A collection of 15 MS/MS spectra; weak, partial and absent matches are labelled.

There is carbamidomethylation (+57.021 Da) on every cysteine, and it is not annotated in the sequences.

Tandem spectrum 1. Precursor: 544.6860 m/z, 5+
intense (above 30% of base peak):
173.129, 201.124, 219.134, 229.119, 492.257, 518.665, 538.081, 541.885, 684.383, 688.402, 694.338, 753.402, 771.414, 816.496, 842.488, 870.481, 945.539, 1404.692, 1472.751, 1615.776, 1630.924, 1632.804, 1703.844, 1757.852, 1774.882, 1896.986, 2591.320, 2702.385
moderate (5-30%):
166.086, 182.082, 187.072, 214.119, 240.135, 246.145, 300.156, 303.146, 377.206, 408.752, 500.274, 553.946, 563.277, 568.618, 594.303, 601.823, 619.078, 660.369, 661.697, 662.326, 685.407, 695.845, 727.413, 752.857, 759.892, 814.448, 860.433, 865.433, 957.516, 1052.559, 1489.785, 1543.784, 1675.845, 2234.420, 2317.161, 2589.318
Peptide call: KDRFDEERKAEIDAAEKERLASL
Match probability: 99%
Lower-ranked matches: none
Peaks accounted for: 219.134 y2; 688.402 y6; 816.496 y7; 408.752 y7²⁺; 945.539 y8; 601.823 y11²⁺; 2591.320 y22; 662.326 b5; 1404.692 b11; 1632.804 b13; 1703.844 b14; 568.618 b14³⁺; 1774.882 b15; 2317.161 b19; 201.124 y2-H2O; 500.274 y9-NH3²⁺; 694.338 b11-NH3²⁺; 1615.776 b13-NH3; 1757.852 b15-NH3; 1675.845 a14; 300.156 internal IDA

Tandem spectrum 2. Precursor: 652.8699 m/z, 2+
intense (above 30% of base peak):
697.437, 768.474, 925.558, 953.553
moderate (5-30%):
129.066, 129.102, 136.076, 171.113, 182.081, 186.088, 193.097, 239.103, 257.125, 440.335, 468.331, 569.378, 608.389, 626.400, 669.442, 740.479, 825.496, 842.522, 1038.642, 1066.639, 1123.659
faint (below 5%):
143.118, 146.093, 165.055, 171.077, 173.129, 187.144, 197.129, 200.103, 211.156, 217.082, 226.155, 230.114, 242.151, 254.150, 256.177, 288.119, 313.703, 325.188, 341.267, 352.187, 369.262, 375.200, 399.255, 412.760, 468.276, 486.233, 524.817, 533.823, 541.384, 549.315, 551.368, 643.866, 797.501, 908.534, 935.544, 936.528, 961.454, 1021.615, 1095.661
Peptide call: RVLVTGAAGQIGY
Match probability: 99%
Lower-ranked matches: none
Peaks accounted for: 182.081 y1; 239.103 y2; 352.187 y3; 256.177 b2; 369.262 b3; 468.331 b4; 569.378 b5; 626.400 b6; 313.703 b6²⁺; 697.437 b7; 768.474 b8; 825.496 b9; 953.553 b10; 1066.639 b11; 533.823 b11²⁺; 1123.659 b12; 551.368 b5-H2O; 608.389 b6-H2O; 935.544 b10-H2O; 936.528 b10-NH3; 468.276 b10-H2O²⁺; 524.817 b11-H2O²⁺; 341.267 a3; 440.335 a4; 541.384 a5; 669.442 a7; 740.479 a8; 797.501 a9; 925.558 a10; 1038.642 a11; 1095.661 a12; 643.866 precursor-H2O²⁺; 129.066 internal GA; 143.118 internal IG-CO; 171.113 internal IG; 186.088 internal GQ; 200.103 internal GAA; 230.114 internal TGA; 242.151 internal QI; 257.125 internal AGQ; 136.076 imm(Y)

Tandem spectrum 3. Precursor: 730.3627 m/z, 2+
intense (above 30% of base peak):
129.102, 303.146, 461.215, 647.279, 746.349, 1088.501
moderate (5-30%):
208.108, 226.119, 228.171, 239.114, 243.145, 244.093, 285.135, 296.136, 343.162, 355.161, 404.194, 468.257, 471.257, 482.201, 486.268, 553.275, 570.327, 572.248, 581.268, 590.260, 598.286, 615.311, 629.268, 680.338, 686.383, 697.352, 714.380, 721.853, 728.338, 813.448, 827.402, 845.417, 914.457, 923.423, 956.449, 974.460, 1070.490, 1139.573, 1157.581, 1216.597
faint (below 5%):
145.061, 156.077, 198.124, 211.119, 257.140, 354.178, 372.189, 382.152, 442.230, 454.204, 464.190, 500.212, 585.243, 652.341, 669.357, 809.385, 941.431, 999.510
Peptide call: SGVKNEVVGEGTHF
Match probability: 99%
Lower-ranked matches: none
Peaks accounted for: 303.146 y2; 404.194 y3; 461.215 y4; 590.260 y5; 647.279 y6; 746.349 y7; 845.417 y8; 974.460 y9; 1088.501 y10; 1216.597 y11; 145.061 b2; 486.268 b5; 615.311 b6; 714.380 b7; 813.448 b8; 999.510 b10; 1157.581 b12; 285.135 y2-H2O; 572.248 y5-H2O; 629.268 y6-H2O; 728.338 y7-H2O; 827.402 y8-H2O; 956.449 y9-H2O; 1070.490 y10-H2O; 226.119 b3-H2O; 468.257 b5-H2O; 598.286 b6-NH3; 697.352 b7-NH3; 1139.573 b12-H2O; 686.383 a7; 721.853 precursor-NH3²⁺; 211.119 internal TH-CO; 228.171 internal VK; 239.114 internal TH; 243.145 internal KN; 244.093 internal NE; 296.136 internal GTH; 343.162 internal NEV; 354.178 internal KNE-H2O; 372.189 internal KNE; 442.230 internal NEVV; 471.257 internal VKNE

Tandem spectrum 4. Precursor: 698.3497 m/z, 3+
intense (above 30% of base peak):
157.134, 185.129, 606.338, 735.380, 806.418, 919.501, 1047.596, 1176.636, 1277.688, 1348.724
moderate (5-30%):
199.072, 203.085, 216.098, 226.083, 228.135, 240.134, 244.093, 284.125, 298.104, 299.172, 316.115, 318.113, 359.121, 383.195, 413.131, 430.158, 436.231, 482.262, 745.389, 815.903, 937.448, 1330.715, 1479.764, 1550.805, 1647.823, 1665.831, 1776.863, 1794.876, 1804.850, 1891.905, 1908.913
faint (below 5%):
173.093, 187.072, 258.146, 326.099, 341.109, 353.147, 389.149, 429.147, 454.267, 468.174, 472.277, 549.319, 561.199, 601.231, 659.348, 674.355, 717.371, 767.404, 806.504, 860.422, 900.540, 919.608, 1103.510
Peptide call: ALNEDAMATEKLAEGIRNF
Match probability: 99%
Lower-ranked matches: none
Peaks accounted for: 436.231 y3; 549.319 y4; 606.338 y5; 735.380 y6; 806.418 y7; 919.501 y8; 1047.596 y9; 1176.636 y10; 1277.688 y11; 1348.724 y12; 1479.764 y13; 1550.805 y14; 1665.831 y15; 1794.876 y16; 1908.913 y17; 185.129 b2; 299.172 b3; 717.371 y6-H2O; 1330.715 y12-H2O; 1647.823 y15-H2O; 1776.863 y16-H2O; 1891.905 y17-NH3; 157.134 a2; 173.093 internal AT; 187.072 internal DA; 203.085 internal AM; 216.098 internal NE-CO; 226.083 internal NE-H2O; 228.135 internal LN; 240.134 internal EK-H2O; 244.093 internal NE; 258.146 internal EK; 298.104 internal EDA-H2O; 316.115 internal EDA; 318.113 internal DAM; 341.109 internal NED-H2O; 359.121 internal NED; 389.149 internal DAMA; 430.158 internal NEDA; 472.277 internal TEKL

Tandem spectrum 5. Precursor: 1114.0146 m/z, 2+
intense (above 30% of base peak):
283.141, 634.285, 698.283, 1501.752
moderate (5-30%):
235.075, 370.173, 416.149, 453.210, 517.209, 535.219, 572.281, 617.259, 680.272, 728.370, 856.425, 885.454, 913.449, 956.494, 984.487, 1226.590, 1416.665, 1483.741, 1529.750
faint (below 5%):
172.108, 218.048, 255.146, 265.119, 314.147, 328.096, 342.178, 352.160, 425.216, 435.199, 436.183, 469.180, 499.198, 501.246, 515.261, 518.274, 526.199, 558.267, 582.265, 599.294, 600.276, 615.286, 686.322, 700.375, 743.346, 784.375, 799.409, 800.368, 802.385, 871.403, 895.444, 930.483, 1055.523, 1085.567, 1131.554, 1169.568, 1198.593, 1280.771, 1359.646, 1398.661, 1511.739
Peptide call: FGVGGGAAGGAKSGGGGGGGIPGQSM[Oxidation]Y
Match probability: 90%
Lower-ranked matches: none
Peaks accounted for: 416.149 y3; 698.283 y6; 802.385 b11; 930.483 b12; 1131.554 b15; 1359.646 b19; 1416.665 b20; 1529.750 b21; 265.119 y2-CH4SO; 526.199 y4-H2O; 634.285 y6-CH4SO; 680.272 y6-H2O; 599.294 b8-H2O; 784.375 b11-H2O; 913.449 b12-NH3; 1398.661 b20-H2O; 1511.739 b21-H2O; 1501.752 a21; 283.141 internal PGQ; 370.173 internal PGQS; 517.209 internal PGQSM[Oxidation]

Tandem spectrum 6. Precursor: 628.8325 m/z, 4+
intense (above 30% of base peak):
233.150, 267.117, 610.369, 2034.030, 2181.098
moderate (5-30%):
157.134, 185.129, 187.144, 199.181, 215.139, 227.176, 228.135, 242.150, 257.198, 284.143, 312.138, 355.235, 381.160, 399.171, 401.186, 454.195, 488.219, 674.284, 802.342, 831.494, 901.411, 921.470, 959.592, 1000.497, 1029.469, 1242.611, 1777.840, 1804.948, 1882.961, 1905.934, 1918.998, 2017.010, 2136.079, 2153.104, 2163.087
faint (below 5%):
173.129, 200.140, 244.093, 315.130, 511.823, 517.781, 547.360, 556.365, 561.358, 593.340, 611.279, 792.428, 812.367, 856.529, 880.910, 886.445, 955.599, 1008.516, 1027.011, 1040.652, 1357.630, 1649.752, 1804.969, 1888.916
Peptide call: KKKYEDEINKRTAAENDFVTL
Match probability: 90%
Lower-ranked matches: none
Peaks accounted for: 233.150 y2; 257.198 b2; 792.428 b6; 921.470 b7; 517.781 b8²⁺; 1804.948 b15; 1918.998 b16; 2034.030 b17; 2181.098 b18; 215.139 y2-H2O; 2017.010 b17-NH3; 1008.516 b17-H2O²⁺; 2163.087 b18-H2O; 2153.104 a18; 315.130 internal AEN

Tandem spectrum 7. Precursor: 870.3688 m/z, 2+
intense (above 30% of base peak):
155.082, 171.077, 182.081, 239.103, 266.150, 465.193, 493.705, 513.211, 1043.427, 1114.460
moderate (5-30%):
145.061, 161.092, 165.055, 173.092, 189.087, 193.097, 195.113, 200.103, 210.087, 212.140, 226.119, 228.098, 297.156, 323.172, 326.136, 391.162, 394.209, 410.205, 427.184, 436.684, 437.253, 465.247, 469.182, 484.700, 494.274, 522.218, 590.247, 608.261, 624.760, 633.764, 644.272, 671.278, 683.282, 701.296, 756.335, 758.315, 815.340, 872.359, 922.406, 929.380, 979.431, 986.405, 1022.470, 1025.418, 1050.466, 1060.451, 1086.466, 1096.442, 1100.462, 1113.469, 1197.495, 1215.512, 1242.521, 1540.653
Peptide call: GAAPPAGSM[Oxidation]SGGGGGGGATSGY
Match probability: 90%
Lower-ranked matches: none
Peaks accounted for: 182.081 y1; 239.103 y2; 326.136 y3; 427.184 y4; 200.103 b3; 297.156 b4; 394.209 b5; 465.247 b6; 756.335 b9; 1242.521 b17; 437.253 a6; 226.119 internal PAG; 266.150 internal APP; 323.172 internal PPAG; 410.205 internal PPAGS

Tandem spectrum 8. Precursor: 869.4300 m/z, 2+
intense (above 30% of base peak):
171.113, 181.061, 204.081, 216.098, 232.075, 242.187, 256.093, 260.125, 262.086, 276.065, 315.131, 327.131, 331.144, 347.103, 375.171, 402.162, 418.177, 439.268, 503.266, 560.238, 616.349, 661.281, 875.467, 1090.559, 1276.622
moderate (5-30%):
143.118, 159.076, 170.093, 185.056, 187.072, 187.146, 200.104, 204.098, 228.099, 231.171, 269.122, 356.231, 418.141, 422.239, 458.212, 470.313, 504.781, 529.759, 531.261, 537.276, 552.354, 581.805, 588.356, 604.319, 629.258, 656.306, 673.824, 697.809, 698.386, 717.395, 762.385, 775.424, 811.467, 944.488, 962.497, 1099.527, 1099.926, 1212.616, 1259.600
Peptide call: IKNM[Oxidation]ITGTSQADCAVL
Match probability: 99%
Lower-ranked matches: none
Peaks accounted for: 231.171 y2; 242.187 b2; 356.231 b3; 503.266 b4; 616.349 b5; 717.395 b6; 875.467 b8; 962.497 b9; 1090.559 b10; 1276.622 b12; 439.268 b4-CH4SO; 552.354 b5-CH4SO; 811.467 b8-CH4SO; 944.488 b9-H2O; 1212.616 b12-CH4SO; 1259.600 b12-NH3; 588.356 a5; 260.125 internal TGT; 315.131 internal QAD; 331.144 internal CAV; 347.103 internal ADC; 375.171 internal NM[Oxidation]I; 402.162 internal SQAD; 418.141 internal ADCA

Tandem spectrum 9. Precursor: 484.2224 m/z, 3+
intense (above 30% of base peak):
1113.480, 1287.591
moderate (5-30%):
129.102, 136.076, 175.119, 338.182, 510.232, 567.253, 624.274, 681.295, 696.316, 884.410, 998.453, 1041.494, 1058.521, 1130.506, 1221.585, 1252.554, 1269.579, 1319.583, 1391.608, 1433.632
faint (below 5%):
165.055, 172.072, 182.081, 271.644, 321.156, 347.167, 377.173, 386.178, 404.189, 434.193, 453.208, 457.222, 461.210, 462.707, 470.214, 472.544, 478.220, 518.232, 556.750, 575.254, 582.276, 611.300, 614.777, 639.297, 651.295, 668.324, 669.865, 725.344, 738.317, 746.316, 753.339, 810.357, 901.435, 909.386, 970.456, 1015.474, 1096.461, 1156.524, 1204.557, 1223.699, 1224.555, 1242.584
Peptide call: GGDRRGGGGGGGGDRY
Match probability: 99%
Lower-ranked matches: none
Peaks accounted for: 182.081 y1; 338.182 y2; 453.208 y3; 510.232 y4; 567.253 y5; 624.274 y6; 681.295 y7; 738.317 y8; 909.386 y11; 1221.585 y13; 611.300 y13²⁺; 386.178 b4; 271.644 b5²⁺; 884.410 b11; 998.453 b13; 1113.480 b14; 1269.579 b15; 321.156 y2-NH3; 1204.557 y13-NH3; 1319.583 y14-NH3; 582.276 b6-NH3; 639.297 b7-NH3; 696.316 b8-NH3; 753.339 b9-NH3; 377.173 b9-NH3²⁺; 810.357 b10-NH3; 434.193 b11-NH3²⁺; 462.707 b12-NH3²⁺; 1096.461 b14-NH3; 1252.554 b15-NH3; 970.456 a13; 478.220 precursor-H2O³⁺; 172.072 internal GGG; 136.076 imm(Y)

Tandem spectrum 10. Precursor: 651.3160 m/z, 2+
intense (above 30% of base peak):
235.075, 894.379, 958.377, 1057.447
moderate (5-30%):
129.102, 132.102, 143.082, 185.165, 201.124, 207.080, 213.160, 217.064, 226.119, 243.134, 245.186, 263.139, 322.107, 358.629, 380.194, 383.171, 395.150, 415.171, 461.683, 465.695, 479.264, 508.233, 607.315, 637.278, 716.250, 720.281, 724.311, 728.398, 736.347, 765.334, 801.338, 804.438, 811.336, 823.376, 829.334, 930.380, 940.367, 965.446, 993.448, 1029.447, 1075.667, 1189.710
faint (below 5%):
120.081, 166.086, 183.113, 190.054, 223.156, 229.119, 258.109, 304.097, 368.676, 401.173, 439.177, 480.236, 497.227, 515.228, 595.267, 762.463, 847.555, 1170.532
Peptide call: M[Oxidation]SSPCHIEVIL
Match probability: 98%
Lower-ranked matches: none
Peaks accounted for: 132.102 y1; 245.186 y2; 235.075 b2; 322.107 b3; 716.250 b6; 358.629 b6²⁺; 829.334 b7; 415.171 b7²⁺; 958.377 b8; 1057.447 b9; 1170.532 b10; 217.064 b2-H2O; 258.109 b3-CH4SO; 304.097 b3-H2O; 765.334 b7-CH4SO; 894.379 b8-CH4SO; 940.367 b8-H2O; 993.448 b9-CH4SO; 207.080 a2; 801.338 a7; 930.380 a8; 1029.447 a9; 185.165 internal VI-CO; 201.124 internal EV-CO; 213.160 internal VI; 229.119 internal EV; 243.134 internal IE; 380.194 internal HIE; 395.150 internal PCH; 479.264 internal HIEV; 508.233 internal PCHI; 637.278 internal PCHIE; 736.347 internal PCHIEV

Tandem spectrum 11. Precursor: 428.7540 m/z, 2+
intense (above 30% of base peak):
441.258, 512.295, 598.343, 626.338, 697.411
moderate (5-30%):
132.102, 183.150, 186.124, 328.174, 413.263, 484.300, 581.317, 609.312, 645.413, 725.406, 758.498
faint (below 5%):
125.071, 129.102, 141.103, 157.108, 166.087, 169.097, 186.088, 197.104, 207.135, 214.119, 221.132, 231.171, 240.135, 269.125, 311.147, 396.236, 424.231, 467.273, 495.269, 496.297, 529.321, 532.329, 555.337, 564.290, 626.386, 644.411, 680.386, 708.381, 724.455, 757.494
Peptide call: RGNLANVI
Match probability: 65%
Lower-ranked matches: RGNLANVL (prob. 30%)
Mass alone cannot separate the I and L versions.
Peaks accounted for, assuming the first: 132.102 y1; 231.171 y2; 328.174 b3; 441.258 b4; 221.132 b4²⁺; 512.295 b5; 626.338 b6; 725.406 b7; 197.104 b2-NH3; 311.147 b3-NH3; 424.231 b4-NH3; 495.269 b5-NH3; 609.312 b6-NH3; 708.381 b7-NH3; 413.263 a4; 484.300 a5; 598.343 a6; 697.411 a7; 186.088 internal AN; 186.124 internal NV-CO; 214.119 internal NV

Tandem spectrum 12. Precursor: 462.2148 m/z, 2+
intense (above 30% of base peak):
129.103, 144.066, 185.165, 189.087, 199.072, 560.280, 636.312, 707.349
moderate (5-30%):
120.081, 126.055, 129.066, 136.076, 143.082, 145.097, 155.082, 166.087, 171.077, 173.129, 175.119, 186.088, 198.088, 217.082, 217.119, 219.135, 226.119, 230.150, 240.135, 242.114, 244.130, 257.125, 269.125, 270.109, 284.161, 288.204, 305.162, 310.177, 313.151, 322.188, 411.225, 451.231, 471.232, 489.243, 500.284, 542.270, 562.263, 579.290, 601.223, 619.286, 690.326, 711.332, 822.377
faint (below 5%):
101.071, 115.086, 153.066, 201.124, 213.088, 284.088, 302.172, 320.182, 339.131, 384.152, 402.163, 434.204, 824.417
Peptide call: DTAGQERF
Match probability: 98%
Lower-ranked matches: none
Peaks accounted for: 166.087 y1; 322.188 y2; 451.231 y3; 579.290 y4; 636.312 y5; 707.349 y6; 217.082 b2; 305.162 y2-NH3; 434.204 y3-NH3; 562.263 y4-NH3; 619.286 y5-NH3; 690.326 y6-NH3; 199.072 b2-H2O; 270.109 b3-H2O; 189.087 a2; 129.066 internal AG; 186.088 internal GQ; 257.125 internal AGQ; 471.232 internal GQER; 101.071 imm(Q); 120.081 imm(F)

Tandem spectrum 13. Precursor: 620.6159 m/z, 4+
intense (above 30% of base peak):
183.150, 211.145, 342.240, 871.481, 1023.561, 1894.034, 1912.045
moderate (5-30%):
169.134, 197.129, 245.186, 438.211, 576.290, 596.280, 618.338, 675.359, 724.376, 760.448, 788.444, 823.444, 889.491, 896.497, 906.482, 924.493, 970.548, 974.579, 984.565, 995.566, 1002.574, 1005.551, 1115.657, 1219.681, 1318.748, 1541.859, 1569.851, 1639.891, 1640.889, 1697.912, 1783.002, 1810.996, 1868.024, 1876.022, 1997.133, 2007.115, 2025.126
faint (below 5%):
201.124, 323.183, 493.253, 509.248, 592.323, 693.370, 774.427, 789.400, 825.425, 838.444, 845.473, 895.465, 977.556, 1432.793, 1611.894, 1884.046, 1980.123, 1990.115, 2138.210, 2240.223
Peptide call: KGHDASKTVVPVVGGHAGITIIPLL
Match probability: 99%
Lower-ranked matches: none
Peaks accounted for: 245.186 y2; 342.240 y3; 323.183 b3; 438.211 b4; 509.248 b5; 596.280 b6; 724.376 b7; 825.425 b8; 924.493 b9; 1023.561 b10; 1219.681 b12; 1318.748 b13; 1432.793 b15; 1569.851 b16; 1640.889 b17; 1697.912 b18; 1810.996 b19; 1912.045 b20; 2025.126 b21; 2138.210 b22; 906.482 b9-H2O; 1005.551 b10-H2O; 1894.034 b20-H2O; 2007.115 b21-H2O; 896.497 a9; 995.566 a10; 1541.859 a16; 1783.002 a19; 1884.046 a20; 1997.133 a21; 169.134 internal VP-CO; 183.150 internal IP-CO; 197.129 internal VP; 201.124 internal TV; 211.145 internal IP

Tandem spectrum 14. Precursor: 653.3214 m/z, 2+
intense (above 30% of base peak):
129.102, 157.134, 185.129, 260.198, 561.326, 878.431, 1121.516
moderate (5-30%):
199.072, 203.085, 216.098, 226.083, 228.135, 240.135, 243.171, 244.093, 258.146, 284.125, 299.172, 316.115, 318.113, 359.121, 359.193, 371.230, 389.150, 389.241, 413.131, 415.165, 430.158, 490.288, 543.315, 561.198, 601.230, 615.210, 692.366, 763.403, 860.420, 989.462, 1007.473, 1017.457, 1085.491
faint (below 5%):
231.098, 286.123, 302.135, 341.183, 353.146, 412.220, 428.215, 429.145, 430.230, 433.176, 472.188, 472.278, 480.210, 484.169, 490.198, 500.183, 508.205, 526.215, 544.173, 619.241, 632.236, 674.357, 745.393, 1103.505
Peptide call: ALNEDAMATEKL
Match probability: 99%
Lower-ranked matches: none
Peaks accounted for: 260.198 y2; 389.241 y3; 490.288 y4; 561.326 y5; 692.366 y6; 763.403 y7; 878.431 y8; 1007.473 y9; 1121.516 y10; 185.129 b2; 299.172 b3; 428.215 b4; 243.171 y2-NH3; 371.230 y3-H2O; 472.278 y4-H2O; 543.315 y5-H2O; 674.357 y6-H2O; 745.393 y7-H2O; 860.420 y8-H2O; 989.462 y9-H2O; 1103.505 y10-H2O; 526.215 b5-NH3; 157.134 a2; 203.085 internal AM; 216.098 internal NE-CO; 226.083 internal NE-H2O; 228.135 internal LN; 231.098 internal TE; 240.135 internal EK-H2O; 244.093 internal NE; 258.146 internal EK; 284.125 internal ATE-H2O; 302.135 internal ATE; 316.115 internal EDA; 318.113 internal DAM; 341.183 internal TEK-H2O; 359.121 internal NED; 359.193 internal TEK; 389.150 internal DAMA; 430.158 internal NEDA; 430.230 internal ATEK; 433.176 internal MATE

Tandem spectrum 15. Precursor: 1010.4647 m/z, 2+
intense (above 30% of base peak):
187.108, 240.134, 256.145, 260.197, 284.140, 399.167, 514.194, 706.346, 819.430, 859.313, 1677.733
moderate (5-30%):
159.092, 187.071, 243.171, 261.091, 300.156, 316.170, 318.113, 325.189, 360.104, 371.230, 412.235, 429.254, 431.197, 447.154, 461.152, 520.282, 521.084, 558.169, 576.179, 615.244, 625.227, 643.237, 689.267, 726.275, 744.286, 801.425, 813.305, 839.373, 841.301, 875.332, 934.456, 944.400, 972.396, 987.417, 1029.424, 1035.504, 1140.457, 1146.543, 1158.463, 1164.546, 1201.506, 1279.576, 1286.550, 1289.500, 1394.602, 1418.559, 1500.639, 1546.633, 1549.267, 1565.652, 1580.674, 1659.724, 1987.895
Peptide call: DVKPWDDETDLGEMEKL
Match probability: 99%
Lower-ranked matches: none
Peaks accounted for: 260.197 y2; 520.282 y4; 706.346 y6; 819.430 y7; 934.456 y8; 1035.504 y9; 1164.546 y10; 1279.576 y11; 1394.602 y12; 1580.674 y13; 1677.733 y14; 839.373 y14²⁺; 1201.506 b10; 1500.639 b13; 243.171 y2-NH3; 371.230 y3-H2O; 801.425 y7-H2O; 1146.543 y10-H2O; 1659.724 y14-H2O; 325.189 b3-H2O; 187.108 a2; 187.071 internal GE; 256.145 internal PW-CO; 261.091 internal EM; 284.140 internal PW; 300.156 internal LGE; 318.113 internal GEM; 360.104 internal DDE; 399.167 internal PWD; 412.235 internal KPW; 431.197 internal LGEM; 447.154 internal GEME; 461.152 internal DDET; 514.194 internal PWDD; 643.237 internal PWDDE; 744.286 internal PWDDET; 159.092 imm(W)

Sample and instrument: Species: Caenorhabditis elegans. Protease: chymotrypsin.